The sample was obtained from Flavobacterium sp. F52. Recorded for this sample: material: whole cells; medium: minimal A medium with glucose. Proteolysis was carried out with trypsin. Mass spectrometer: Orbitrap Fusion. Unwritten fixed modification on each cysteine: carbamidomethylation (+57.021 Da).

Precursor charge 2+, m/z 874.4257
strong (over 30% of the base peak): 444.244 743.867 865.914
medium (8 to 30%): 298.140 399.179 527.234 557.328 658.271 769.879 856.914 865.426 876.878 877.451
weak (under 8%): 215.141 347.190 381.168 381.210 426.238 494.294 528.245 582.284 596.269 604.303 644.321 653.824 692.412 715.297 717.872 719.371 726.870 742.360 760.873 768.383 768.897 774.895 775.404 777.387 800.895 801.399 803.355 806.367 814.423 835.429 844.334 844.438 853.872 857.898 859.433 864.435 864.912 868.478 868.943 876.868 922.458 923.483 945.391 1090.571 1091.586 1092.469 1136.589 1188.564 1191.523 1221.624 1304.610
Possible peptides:
* FNHQMGETFVLPEAK (confident, 99%)
Modifications: none
Error: -1.8 ppm
Explained intensity: 62%
Backbone bonds with an ion: 12 of 14
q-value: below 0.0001
Neutral mass: 1746.837 Da
Order not fixed by the main ion series: E13-K15
Peak assignments:
| m/z | ion |
|---|---|
| 298.140 | int PEA |
| 347.190 | y3 |
| 381.168 | b3-H2O |
| 399.179 | b3 |
| 426.238 | y4-H2O |
| 444.244 | y4 |
| 527.234 | b4 |
| 557.328 | y5 |
| 596.269 | b10++ |
| 658.271 | b5 |
| 715.297 | b6 |
| 743.867 | y13++ |
| 800.895 | y14++ |
| 801.399 | y14++ iso1 |
| 844.334 | b7 |
| 865.426 | p-H2O++ |
| 865.914 | p-NH3++ |
| 945.391 | b8 |
| 1090.571 | y10 |
| 1092.469 | b9 |
| 1191.523 | b10 |
| 1221.624 | y11 |
| 1304.610 | b11 |